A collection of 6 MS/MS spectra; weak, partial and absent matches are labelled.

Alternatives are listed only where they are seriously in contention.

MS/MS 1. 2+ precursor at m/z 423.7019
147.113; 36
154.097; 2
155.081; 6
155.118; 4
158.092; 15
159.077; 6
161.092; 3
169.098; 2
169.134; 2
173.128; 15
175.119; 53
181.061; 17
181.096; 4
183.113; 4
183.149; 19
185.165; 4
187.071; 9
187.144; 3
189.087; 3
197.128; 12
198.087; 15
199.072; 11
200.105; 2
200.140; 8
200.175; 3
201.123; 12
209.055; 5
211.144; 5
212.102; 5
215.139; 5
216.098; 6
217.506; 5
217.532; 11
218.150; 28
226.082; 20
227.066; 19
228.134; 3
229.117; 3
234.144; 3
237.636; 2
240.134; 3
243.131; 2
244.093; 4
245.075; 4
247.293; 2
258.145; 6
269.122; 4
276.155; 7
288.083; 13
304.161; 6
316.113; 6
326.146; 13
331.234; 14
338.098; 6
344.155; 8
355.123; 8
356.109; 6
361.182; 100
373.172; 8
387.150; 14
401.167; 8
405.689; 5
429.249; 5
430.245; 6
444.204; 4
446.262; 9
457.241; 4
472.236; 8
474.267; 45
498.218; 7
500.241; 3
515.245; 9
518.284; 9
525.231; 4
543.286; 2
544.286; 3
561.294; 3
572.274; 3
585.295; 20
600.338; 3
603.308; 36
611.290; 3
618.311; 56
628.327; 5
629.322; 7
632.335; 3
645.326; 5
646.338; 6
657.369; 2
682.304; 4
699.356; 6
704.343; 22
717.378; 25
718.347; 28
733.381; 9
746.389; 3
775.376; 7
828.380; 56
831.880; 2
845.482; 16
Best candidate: QDELGER
Estimated confidence: 98%
Alternative assignments: none found
Bonds covered: 5 of 6
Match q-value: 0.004
From protein: Splicing factor 3B subunit 3 (SF3B3, Q15393)
Protein positions: 651-657
Fragment annotation: 158.09 (y1-NH3), 175.12 (y1), 216.10 (a2), 226.08 (b2-H2O), 227.07 (b2-NH3), 237.64 (y4 2+), 244.09 (b2), 304.16 (y2), 344.16 (y3-NH3), 355.12 (b3-H2O), 356.11 (b3-NH3), 361.18 (y3), 457.24 (y4-NH3), 474.27 (y4), 525.23 (b5-H2O), 585.30 (y5-H2O), 603.31 (y5)

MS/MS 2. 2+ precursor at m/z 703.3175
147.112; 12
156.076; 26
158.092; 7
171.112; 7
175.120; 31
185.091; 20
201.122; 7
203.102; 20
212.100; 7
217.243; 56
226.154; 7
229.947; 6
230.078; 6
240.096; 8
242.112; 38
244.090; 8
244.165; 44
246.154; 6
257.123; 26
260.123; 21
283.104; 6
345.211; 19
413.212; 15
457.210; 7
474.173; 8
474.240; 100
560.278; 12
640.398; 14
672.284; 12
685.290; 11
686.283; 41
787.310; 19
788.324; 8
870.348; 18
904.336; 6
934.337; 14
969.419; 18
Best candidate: unknown

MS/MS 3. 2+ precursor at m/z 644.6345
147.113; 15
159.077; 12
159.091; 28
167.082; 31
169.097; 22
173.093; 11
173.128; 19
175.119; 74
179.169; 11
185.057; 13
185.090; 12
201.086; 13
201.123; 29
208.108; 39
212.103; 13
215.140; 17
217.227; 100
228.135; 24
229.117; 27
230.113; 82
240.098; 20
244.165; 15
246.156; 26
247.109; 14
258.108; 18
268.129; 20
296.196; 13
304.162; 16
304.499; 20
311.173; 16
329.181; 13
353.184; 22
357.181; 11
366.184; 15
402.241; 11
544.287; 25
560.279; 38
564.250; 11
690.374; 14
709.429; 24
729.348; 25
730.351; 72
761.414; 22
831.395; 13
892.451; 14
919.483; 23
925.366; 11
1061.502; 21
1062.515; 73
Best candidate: unknown

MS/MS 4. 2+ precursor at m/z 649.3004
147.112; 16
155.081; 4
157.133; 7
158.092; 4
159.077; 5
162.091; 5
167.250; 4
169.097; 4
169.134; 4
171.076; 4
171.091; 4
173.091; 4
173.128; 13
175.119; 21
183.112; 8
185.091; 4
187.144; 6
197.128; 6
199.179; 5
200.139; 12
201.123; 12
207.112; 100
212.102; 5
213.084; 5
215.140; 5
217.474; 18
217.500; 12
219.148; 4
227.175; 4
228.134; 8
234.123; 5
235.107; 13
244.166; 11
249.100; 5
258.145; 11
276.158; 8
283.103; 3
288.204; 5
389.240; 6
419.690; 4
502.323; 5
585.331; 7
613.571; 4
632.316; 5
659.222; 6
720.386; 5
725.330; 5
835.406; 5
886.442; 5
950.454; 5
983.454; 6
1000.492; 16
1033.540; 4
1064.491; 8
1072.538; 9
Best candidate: no reliable match

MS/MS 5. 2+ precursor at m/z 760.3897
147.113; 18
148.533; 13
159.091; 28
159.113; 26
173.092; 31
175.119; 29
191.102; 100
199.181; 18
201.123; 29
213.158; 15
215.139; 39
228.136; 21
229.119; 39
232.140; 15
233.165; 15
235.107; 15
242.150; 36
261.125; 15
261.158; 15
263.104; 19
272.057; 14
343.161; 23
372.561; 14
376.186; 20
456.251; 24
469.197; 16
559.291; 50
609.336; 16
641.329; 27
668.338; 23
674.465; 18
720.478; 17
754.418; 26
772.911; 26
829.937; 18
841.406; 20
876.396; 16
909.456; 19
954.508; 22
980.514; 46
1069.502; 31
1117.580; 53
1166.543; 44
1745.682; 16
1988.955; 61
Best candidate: unassigned

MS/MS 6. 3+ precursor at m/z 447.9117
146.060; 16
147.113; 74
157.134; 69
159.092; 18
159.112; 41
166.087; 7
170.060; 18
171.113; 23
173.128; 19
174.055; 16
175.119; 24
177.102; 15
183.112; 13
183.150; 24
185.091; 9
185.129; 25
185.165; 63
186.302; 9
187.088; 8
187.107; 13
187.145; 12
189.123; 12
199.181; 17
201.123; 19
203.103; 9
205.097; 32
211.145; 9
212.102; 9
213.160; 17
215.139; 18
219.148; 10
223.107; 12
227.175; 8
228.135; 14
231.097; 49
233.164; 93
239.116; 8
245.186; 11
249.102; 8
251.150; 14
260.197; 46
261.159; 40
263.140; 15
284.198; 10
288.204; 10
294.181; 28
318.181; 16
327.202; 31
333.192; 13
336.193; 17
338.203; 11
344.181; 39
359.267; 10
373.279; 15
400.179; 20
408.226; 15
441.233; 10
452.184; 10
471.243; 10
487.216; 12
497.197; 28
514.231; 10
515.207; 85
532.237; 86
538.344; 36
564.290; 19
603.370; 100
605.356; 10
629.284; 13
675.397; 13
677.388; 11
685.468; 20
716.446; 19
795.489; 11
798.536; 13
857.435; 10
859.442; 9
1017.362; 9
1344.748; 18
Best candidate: no reliable match

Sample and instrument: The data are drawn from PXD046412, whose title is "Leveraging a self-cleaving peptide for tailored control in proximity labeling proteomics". Biological source: Homo sapiens. The study tests a T2A self-cleaving peptide and a non-cleavable mutant as matched controls for TurboID proximity labeling, so that the protein of interest is present in both experimental and control setups. It is applied to find interactors of the glucocorticoid receptor and the SARS-CoV-2 nucleocapsid and NSP7 proteins in doxycycline-inducible human cells. The digesting enzyme was trypsin. Acquired on Q Exactive HF. Processing: isotope clusters collapsed and converted to charge 1; other peaks left as measured.